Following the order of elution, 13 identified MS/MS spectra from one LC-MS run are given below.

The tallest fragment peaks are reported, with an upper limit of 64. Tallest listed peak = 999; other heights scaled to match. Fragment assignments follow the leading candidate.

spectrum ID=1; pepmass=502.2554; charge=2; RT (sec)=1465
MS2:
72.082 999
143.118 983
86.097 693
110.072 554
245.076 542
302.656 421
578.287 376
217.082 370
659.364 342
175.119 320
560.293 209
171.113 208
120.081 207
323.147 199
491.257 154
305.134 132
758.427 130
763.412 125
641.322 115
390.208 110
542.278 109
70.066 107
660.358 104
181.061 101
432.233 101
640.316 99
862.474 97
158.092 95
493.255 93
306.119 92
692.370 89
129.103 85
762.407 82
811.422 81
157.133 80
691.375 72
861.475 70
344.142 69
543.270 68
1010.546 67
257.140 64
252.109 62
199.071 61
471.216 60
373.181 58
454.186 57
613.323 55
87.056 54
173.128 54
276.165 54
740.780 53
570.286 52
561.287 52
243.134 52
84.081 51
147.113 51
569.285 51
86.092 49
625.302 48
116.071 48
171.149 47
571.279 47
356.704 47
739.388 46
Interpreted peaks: 175.119 = y1 +R, 432.233 = y3 +AW, 560.293 = y4 +Q, 659.364 = y5 +V, 758.427 = y6 +V, 245.076 = b2 +DE, 344.142 = b3 +V, 571.279 = b5 +VQ, 158.092 = y1-NH3, 543.270 = y4-NH3, 217.082 = a2, 72.082 = imm V
Top hit: DEVVQAWR with an M+1 precursor (prob. 98%)
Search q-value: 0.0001; Species: Echinococcus multilocularis

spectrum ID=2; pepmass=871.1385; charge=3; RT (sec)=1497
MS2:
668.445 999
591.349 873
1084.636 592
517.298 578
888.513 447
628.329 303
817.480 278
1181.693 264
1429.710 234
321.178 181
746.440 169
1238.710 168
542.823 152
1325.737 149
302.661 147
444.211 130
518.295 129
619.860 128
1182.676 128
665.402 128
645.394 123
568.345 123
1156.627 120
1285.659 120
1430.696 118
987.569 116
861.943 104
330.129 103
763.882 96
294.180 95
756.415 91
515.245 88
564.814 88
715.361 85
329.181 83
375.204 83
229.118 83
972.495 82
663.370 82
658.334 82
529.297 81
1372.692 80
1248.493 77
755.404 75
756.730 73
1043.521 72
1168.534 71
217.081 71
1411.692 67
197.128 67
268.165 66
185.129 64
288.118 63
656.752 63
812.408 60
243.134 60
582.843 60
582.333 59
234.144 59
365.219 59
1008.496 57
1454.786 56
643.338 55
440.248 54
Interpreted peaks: 234.144 = y2 +SK, 321.178 = y3 +S, 517.298 = y5 +PV, 645.394 = y6 +K, 746.440 = y7 +T, 817.480 = y8 +A, 888.513 = y9 +A, 987.569 = y10 +V, 1084.636 = y11 +P, 542.823 = y11++, 1181.693 = y12 +P, 591.349 = y12++, 1238.710 = y13 +G, 619.860 = y13++, 1325.737 = y14 +S, 663.370 = y14++, 1454.786 = y15 +E, 329.181 = b3 +KAE, 444.211 = b4 +D, 515.245 = b5 +A, 628.329 = b6 +L, 756.415 = b7 +K, 972.495 = b9 +TD, 1043.521 = b10 +A, 1156.627 = b11 +L, 1285.659 = b12 +E, 643.338 = b12++, 1372.692 = b13 +S, 1429.710 = b14 +G, 715.361 = b14++, 763.882 = b15++ +P, 812.408 = b16++ +P, 861.943 = b17++ +V, 582.333 = y12-H2O++, 582.843 = y12-NH3++, 1411.692 = b14-H2O, 185.129 = int AL, 197.128 = int PV, 217.081 = int TD, 243.134 = int LE, 268.165 = int PVA, 288.118 = int TDA, 294.180 = int PPV, 365.219 = int PPVA, 440.248 = int PVAAT, 568.345 = int PVAATK
Top hit: KAEDALKTDALESGPPVAATKPVSSK with an M+1 precursor (prob. 99%)
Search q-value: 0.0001; Species: Echinococcus multilocularis

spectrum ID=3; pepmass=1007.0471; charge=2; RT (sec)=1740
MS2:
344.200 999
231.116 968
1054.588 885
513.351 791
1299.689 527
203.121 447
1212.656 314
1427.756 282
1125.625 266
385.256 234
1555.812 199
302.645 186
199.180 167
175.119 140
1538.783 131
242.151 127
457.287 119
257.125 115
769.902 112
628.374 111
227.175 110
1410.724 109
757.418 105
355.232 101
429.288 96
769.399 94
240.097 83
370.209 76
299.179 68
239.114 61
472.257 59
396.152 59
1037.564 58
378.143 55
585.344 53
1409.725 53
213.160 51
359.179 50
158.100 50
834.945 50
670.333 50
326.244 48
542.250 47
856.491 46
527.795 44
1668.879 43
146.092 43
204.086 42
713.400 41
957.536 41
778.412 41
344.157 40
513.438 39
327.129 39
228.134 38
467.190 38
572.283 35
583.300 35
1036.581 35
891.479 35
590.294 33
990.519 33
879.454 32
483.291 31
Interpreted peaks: 175.119 = y1 +R, 385.256 = y3 +PL, 513.351 = y4 +K, 628.374 = y5 +D, 757.418 = y6 +E, 856.491 = y7 +V, 957.536 = y8 +T, 1054.588 = y9 +P, 527.795 = y9++, 1125.625 = y10 +A, 1212.656 = y11 +S, 1299.689 = y12 +S, 1427.756 = y13 +Q, 1555.812 = y14 +Q, 778.412 = y14++, 1668.879 = y15 +I, 834.945 = y15++, 891.479 = y16++ +L, 231.116 = b2 +MV, 344.200 = b3 +L, 457.287 = b4 +I, 585.344 = b5 +Q, 713.400 = b6 +Q, 1036.581 = y9-H2O, 1409.725 = y13-H2O, 1410.724 = y13-NH3, 1538.783 = y14-NH3, 769.399 = y14-H2O++, 769.902 = y14-NH3++, 203.121 = a2, 429.288 = a4, 199.180 = int LI-CO, 213.160 = int VL, 227.175 = int LI, 242.151 = int IQ, 257.125 = int QQ, 326.244 = int VLI, 344.157 = int QQS, 355.232 = int LIQ, 370.209 = int IQQ, 483.291 = int LIQQ
Top hit: MVLIQQSSAPTVEDKPLR with an M+1 precursor (prob. 99%)
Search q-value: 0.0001; Species: Echinococcus multilocularis

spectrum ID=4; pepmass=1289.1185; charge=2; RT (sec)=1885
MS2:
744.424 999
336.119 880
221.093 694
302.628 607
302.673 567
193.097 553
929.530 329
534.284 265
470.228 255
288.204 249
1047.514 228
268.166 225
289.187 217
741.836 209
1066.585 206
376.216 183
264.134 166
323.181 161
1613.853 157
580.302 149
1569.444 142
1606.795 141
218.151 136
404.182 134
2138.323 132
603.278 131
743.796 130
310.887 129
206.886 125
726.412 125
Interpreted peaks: 218.151 = y2 +AK, 289.187 = y3 +A, 376.216 = y4 +S, 534.284 = y6 +GT, 744.424 = y8 +PL, 929.530 = y10 +GK, 1066.585 = y11 +H, 221.093 = b2 +GY, 336.119 = b3 +D, 726.412 = y8-H2O, 1606.795 = y15-NH3, 193.097 = a2, 268.166 = int PGI, 323.181 = int HGK
Top hit: GYDFPGISDQENWHGKPLGTSAAK with an M+2 precursor (prob. 85%)
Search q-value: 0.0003

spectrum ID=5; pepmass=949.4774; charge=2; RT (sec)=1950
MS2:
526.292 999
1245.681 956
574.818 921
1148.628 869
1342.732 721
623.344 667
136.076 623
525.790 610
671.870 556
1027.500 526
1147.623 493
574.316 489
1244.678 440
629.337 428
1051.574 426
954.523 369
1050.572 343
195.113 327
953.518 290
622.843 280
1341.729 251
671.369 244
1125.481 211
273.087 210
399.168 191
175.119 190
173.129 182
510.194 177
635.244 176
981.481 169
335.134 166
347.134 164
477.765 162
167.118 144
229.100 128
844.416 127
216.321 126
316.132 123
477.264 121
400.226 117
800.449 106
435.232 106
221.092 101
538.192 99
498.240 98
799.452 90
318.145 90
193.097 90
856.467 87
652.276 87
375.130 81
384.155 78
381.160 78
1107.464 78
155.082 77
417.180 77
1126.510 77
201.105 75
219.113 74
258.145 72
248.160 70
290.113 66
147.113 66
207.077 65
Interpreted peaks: 175.119 = y1 +R, 435.232 = y3 +PY, 799.452 = y7, 856.467 = y8 +G, 953.518 = y9 +P, 477.264 = y9++, 1050.572 = y10 +P, 525.790 = y10++, 1147.623 = y11 +P, 574.316 = y11++, 1244.678 = y12 +P, 622.843 = y12++, 1341.729 = y13 +P, 671.369 = y13++, 221.092 = b2 +GY, 384.155 = b3 +Y, 652.276 = b6 +GNP, 538.192 = b5-NH3, 635.244 = b6-NH3, 193.097 = a2, 335.134 = int YGN, 136.076 = imm Y, 477.765 = y9++ 13C, 526.292 = y10++ 13C, 574.818 = y11++ 13C, 623.344 = y12++ 13C, 671.870 = y13++ 13C, 800.449 = y7 13C, 954.523 = y9 13C, 1051.574 = y10 13C, 1148.628 = y11 13C, 1245.681 = y12 13C, 1342.732 = y13 13C
Top hit: GYYGNPPPPPGPPGLPYR with an M+2 precursor (prob. 99%)
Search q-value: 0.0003; Species: Echinococcus multilocularis

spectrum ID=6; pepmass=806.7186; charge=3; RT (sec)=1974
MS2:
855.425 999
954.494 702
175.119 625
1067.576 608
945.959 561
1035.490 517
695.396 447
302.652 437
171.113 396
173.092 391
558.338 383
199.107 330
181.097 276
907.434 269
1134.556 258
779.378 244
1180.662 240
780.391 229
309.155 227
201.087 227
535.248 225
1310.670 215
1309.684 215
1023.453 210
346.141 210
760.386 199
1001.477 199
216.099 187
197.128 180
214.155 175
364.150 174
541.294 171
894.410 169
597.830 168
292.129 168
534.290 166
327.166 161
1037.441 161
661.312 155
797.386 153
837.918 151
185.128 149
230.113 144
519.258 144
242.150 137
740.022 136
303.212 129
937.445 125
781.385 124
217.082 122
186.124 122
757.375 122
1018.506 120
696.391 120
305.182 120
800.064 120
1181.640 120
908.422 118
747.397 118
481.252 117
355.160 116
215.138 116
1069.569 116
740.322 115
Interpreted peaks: 175.119 = y1 +R, 558.338 = y5, 695.396 = y6 +H, 855.425 = y7 +C(+57.02), 954.494 = y8 +V, 1067.576 = y9 +L, 534.290 = y9++, 1180.662 = y10 +I, 837.918 = y14++, 945.959 = y16++ +SE, 201.087 = b2 +AE, 937.445 = y16-NH3++, 1001.477 = y17-NH3++, 173.092 = a2, 171.113 = int PT-CO, 181.097 = int PT-H2O, 199.107 = int PT, 216.099 = int QS, 217.082 = int SE, 230.113 = int TQ, 309.155 = int PTQ-H2O, 327.166 = int PTQ
Top hit: AEPTQSEDSYEILVC(+57.02)HGNVIR with an M+1 precursor (prob. 99%)
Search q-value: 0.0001; Species: Echinococcus multilocularis

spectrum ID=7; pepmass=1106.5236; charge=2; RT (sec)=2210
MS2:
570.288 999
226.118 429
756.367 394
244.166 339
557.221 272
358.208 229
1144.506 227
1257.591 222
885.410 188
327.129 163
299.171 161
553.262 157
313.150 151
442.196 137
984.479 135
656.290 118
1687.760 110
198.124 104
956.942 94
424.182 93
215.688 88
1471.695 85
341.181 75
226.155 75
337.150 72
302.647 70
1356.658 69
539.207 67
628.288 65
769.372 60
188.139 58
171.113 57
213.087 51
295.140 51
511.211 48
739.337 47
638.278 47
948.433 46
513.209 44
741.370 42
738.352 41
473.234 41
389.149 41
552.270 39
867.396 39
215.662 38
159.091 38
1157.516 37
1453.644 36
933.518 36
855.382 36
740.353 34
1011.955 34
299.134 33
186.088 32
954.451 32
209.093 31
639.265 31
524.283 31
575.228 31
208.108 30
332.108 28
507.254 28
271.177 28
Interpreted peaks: 244.166 = y2 +PK, 358.208 = y3 +N, 473.234 = y4 +D, 570.288 = y5 +P, 756.367 = y6 +W, 885.410 = y7 +E, 984.479 = y8 +V, 1144.506 = y9 +C(+57.02), 1257.591 = y10 +L, 1356.658 = y11 +V, 1471.695 = y12 +D, 1687.760 = y14 +SE, 956.942 = y16++ +PQ, 171.113 = b2 +LG, 299.171 = b3 +Q, 524.283 = b5 +PQ, 740.353 = b7 +SE, 855.382 = b8 +D, 954.451 = b9 +V, 226.155 = y2-H2O, 341.181 = y3-NH3, 553.262 = y5-NH3, 738.352 = y6-H2O, 739.337 = y6-NH3, 867.396 = y7-H2O, 948.433 = y16-NH3++, 1011.955 = y17-H2O++, 507.254 = b5-NH3, 271.177 = a3, 186.088 = int GQ, 198.124 = int QP-CO, 213.087 = int PD, 226.118 = int QP, 295.140 = int PQS-H2O, 313.150 = int PQS, 327.129 = int PDN, 332.108 = int SED, 389.149 = int C(+57.02)VE, 424.182 = int PDNP, 442.196 = int PQSE, 513.209 = int WPDN, 557.221 = int PQSED, 575.228 = int C(+57.02)VEW, 656.290 = int PQSEDV, 159.091 = imm W
Top hit: LGQPQSEDVLC(+57.02)VEWPDNPK with an M+1 precursor (prob. 99%)
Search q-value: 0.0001; Species: Echinococcus multilocularis

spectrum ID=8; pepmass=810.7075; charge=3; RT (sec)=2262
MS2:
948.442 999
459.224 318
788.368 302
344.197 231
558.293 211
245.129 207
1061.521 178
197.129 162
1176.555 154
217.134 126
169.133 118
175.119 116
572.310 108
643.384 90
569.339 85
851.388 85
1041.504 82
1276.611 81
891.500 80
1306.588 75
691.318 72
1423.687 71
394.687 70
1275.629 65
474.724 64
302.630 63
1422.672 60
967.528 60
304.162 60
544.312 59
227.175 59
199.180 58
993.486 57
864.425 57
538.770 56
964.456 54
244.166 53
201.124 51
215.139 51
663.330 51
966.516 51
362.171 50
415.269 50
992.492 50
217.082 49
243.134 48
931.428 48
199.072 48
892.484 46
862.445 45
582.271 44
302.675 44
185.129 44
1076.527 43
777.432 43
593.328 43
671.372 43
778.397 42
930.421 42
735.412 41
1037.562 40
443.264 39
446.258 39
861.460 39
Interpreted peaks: 175.119 = y1 +R, 691.318 = y6, 788.368 = y7 +P, 394.687 = y7++, 1306.588 = y12, 1041.504 = y19++, 217.082 = b2 +ES, 199.072 = b2-H2O, 1176.555 = b11-H2O
Top hit: ESMPPMSLHIAC(+57.02)SSLPSGGEWR with an M+1 precursor (prob. 90%)
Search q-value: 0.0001; Species: Echinococcus multilocularis

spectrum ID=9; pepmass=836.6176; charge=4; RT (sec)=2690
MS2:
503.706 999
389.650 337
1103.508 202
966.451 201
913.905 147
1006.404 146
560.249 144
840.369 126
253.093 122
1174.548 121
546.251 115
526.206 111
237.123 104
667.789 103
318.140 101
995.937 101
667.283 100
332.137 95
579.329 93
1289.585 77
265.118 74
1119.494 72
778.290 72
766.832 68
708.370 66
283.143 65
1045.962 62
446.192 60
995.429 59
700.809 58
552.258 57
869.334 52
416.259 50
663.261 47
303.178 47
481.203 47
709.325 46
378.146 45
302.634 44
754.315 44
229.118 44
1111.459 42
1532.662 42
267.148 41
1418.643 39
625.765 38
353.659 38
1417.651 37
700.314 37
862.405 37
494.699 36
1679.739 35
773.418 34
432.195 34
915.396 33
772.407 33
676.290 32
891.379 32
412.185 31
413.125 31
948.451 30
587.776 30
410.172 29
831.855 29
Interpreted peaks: 303.178 = y2 +QR, 416.259 = y3 +L, 579.329 = y4 +Y, 708.370 = y5 +E, 966.451 = y7 +EE, 1103.508 = y8 +H, 552.258 = y8++, 1174.548 = y9 +A, 587.776 = y9++, 1289.585 = y10 +D, 1417.651 = y11 +Q, 709.325 = y11++, 1532.662 = y12 +D, 766.832 = y12++, 1679.739 = y13 +F, 840.369 = y13++, 913.905 = y14++ +F, 995.429 = y15++ +Y, 1045.962 = y16++ +T, 1111.459 = y17++ +M, 253.093 = b2 +HD, 413.125 = b3 +C(+57.02), 526.206 = b4 +L, 663.261 = b5 +H, 332.137 = b5++, 778.290 = b6 +D, 389.650 = b6++, 891.379 = b7 +L, 446.192 = b7++, 1006.404 = b8 +D, 503.706 = b8++, 1119.494 = b9 +I, 560.249 = b9++, 625.765 = b10++ +M, 676.290 = b11++ +T, 948.451 = y7-H2O, 700.314 = y11-H2O++, 700.809 = y11-NH3++, 831.855 = y13-NH3++, 494.699 = b8-H2O++, 667.283 = b11-H2O++, 229.118 = int DL, 237.123 = int TY-CO, 265.118 = int TY, 410.172 = int FFD, 412.185 = int TYF, 481.203 = int HDLD, 667.789 = b11-H2O++ 13C, 995.937 = y15++ 13C, 1418.643 = y11 13C
Top hit: HDC(+57.02)LHDLDIMTYFFDQDAHEEEYLQR with an M+3 precursor (prob. 99%)
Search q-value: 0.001; Species: Echinococcus multilocularis

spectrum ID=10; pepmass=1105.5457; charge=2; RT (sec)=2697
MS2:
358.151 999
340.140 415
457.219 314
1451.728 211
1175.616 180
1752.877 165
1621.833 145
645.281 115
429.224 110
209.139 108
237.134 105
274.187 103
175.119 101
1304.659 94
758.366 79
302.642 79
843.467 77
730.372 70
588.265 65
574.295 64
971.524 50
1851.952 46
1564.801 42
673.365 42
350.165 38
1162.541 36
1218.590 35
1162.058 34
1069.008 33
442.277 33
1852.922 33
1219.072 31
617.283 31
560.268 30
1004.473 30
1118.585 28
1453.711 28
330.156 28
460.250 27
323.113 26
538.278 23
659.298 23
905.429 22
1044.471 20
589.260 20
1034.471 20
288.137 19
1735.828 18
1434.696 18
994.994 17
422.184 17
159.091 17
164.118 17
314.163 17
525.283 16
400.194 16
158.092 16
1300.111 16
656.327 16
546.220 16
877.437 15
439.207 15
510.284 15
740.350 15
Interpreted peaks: 175.119 = y1 +R, 274.187 = y2 +V, 460.250 = y4 +GE, 574.295 = y5 +N, 673.365 = y6 +V, 843.467 = y8 +GL, 971.524 = y9 +Q, 1118.585 = y10 +F, 1175.616 = y11 +G, 1304.659 = y12 +E, 1451.728 = y13 +F, 1564.801 = y14 +I, 1621.833 = y15 +G, 1752.877 = y16 +M, 1851.952 = y17 +V, 994.994 = y18++ +H, 358.151 = b3 +GYH, 457.219 = b4 +V, 588.265 = b5 +M, 645.281 = b6 +G, 758.366 = b7 +I, 905.429 = b8 +F, 1034.471 = b9 +E, 158.092 = y1-NH3, 1434.696 = y13-NH3, 1735.828 = y16-NH3, 340.140 = b3-H2O, 439.207 = b4-H2O, 740.350 = b7-H2O, 330.156 = a3, 429.224 = a4, 560.268 = a5, 617.283 = a6, 730.372 = a7, 877.437 = a8, 209.139 = int HV-CO, 237.134 = int HV, 288.137 = int VMG
Top hit: GYHVMGIFEGFQGLVNGEVR with an M+1 precursor (prob. 99%)
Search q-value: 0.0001; Species: Echinococcus multilocularis

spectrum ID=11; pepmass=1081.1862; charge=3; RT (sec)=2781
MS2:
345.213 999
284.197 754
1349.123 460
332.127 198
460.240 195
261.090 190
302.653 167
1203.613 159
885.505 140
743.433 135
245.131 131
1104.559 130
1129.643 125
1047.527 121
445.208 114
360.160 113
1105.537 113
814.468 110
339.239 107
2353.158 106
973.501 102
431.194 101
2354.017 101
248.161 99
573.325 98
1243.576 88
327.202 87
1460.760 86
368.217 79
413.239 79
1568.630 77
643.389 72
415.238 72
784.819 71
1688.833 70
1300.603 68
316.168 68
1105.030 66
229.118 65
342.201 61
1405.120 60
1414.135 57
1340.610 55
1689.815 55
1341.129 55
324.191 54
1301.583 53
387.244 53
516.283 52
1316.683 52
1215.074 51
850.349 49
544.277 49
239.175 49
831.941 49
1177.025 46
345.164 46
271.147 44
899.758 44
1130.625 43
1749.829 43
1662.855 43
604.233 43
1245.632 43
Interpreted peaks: 248.161 = y2 +TK, 345.213 = y3 +P, 460.240 = y4 +D, 573.325 = y5 +I, 743.433 = y7 +GI, 814.468 = y8 +A, 885.505 = y9 +A, 1129.643 = y11 +MI, 831.941 = y15++, 1047.527 = y19++, 1105.030 = y20++ +D, 1215.074 = y22++ +GY, 1243.576 = y23++ +G, 1300.603 = y24++ +N, 1349.123 = y25++ +P, 284.197 = b3 +VLA, 415.238 = b4 +M, 544.277 = b5 +E, 327.202 = y3-H2O, 1340.610 = y25-NH3++, 1405.120 = y26-NH3++, 387.244 = a4, 516.283 = a5, 229.118 = int ID, 245.131 = int MI, 261.090 = int ME, 316.168 = int LAM, 332.127 = int AME, 342.201 = int IID, 360.160 = int DMI, 431.194 = int DMIA, 445.208 = int LAME, 604.233 = int PNGGYD, 1105.537 = y20++ 13C
Top hit: VLAMEPNGGYDAMNDRYVDMIAAGIIDPTK with an M+1 precursor (prob. 99%)
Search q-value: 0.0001; Species: Echinococcus multilocularis

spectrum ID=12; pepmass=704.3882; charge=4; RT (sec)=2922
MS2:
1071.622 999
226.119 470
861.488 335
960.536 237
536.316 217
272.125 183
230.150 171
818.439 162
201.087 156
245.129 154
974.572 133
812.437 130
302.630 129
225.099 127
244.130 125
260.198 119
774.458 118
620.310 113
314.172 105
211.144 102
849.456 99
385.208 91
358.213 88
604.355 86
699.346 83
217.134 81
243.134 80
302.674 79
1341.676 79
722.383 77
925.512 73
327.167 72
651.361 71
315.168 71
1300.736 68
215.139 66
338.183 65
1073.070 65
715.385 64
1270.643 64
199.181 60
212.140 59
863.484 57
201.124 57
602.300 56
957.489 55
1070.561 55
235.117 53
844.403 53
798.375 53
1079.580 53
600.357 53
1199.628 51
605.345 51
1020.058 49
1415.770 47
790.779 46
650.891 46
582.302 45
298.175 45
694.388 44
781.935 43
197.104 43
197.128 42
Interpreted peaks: 260.198 = y2 +IK, 604.355 = y5 +C(+57.02)AL, 302.674 = y5++, 774.458 = y7 +GL, 861.488 = y8 +S, 974.572 = y9 +L, 1071.622 = y10 +P, 536.316 = y10++, 600.357 = y11++ +K, 650.891 = y12++ +T, 1415.770 = y13 +D, 781.935 = y14++ +F, 960.536 = y17++ +PFL, 715.385 = y19+++ +SH, 790.779 = y21+++ +LL, 244.130 = b3 +ATA, 315.168 = b4 +A, 1020.058 = y18-H2O++, 226.119 = b3-H2O, 197.104 = int SH-CO, 201.087 = int AE, 201.124 = int LS, 211.144 = int PL, 212.140 = int TK-H2O, 215.139 = int EL-CO, 217.134 = int PF-CO, 225.099 = int SH, 230.150 = int TK, 235.117 = int HP, 243.134 = int EL, 245.129 = int PF, 272.125 = int AAE, 298.175 = int PLS, 314.172 = int AEL, 338.183 = int LSH, 358.213 = int PFL, 385.208 = int AAEL, 620.310 = int PFLFD
Top hit: ATAAELLSHPFLFDTKPLSGLC(+57.02)ALIK with an M+1 precursor (prob. 99%)
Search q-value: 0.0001; Species: Echinococcus multilocularis

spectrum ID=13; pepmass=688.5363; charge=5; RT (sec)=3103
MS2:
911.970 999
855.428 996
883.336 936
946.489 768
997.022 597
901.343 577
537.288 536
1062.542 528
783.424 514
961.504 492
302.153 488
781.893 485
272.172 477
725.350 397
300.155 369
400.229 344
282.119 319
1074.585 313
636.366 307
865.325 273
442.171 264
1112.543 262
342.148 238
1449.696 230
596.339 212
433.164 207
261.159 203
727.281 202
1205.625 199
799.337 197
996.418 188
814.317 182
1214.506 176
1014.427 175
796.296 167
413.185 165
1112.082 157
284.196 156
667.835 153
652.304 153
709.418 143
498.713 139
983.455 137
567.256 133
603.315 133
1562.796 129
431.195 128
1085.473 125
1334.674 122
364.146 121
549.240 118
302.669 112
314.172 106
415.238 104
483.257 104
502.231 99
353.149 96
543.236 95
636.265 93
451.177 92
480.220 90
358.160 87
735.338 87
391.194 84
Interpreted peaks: 272.172 = y2 +PR, 400.229 = y3 +Q, 537.288 = y4 +H, 636.366 = y5 +V, 783.424 = y6 +F, 946.489 = y7 +Y, 1074.585 = y8 +K, 1205.625 = y9 +M, 603.315 = y9++, 1334.674 = y10 +E, 667.835 = y10++, 1449.696 = y11 +D, 725.350 = y11++, 1562.796 = y12 +L, 781.893 = y12++, 855.428 = y13++ +F, 911.970 = y14++ +L, 961.504 = y15++ +V, 997.022 = y16++ +A, 1062.542 = y17++ +M, 1112.082 = y18++ +V, 282.119 = b3 +SGH, 480.220 = b5 +PT, 567.256 = b6 +S, 727.281 = b7 +C(+57.02), 364.146 = b7++, 814.317 = b8 +S, 901.343 = b9 +S, 451.177 = b9++, 1014.427 = b10 +I, 1085.473 = b11 +A, 543.236 = b11++, 1214.506 = b12 +E, 549.240 = b6-H2O, 796.296 = b8-H2O, 883.336 = b9-H2O, 442.171 = b9-H2O++, 996.418 = b10-H2O, 498.713 = b10-H2O++, 261.159 = int LF, 284.196 = int AVL, 300.155 = int AEV, 302.153 = int VMA, 314.172 = int IAE, 358.160 = int LDE, 415.238 = int MAVL, 431.195 = int AEVM
Top hit: SGHPTSC(+57.02)SSIAEVMAVLFLDEMKYFVHQPR with an M+2 precursor (prob. 99%)
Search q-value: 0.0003

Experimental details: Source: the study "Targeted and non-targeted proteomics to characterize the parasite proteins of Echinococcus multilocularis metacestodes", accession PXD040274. Derived from Echinococcus multilocularis. Sample details: material: metacestode vesicle tissue; method: nanoLC C18, Q Exactive, data-dependent label-free. The enzyme used for digestion was trypsin. The method of fragmentation was HCD.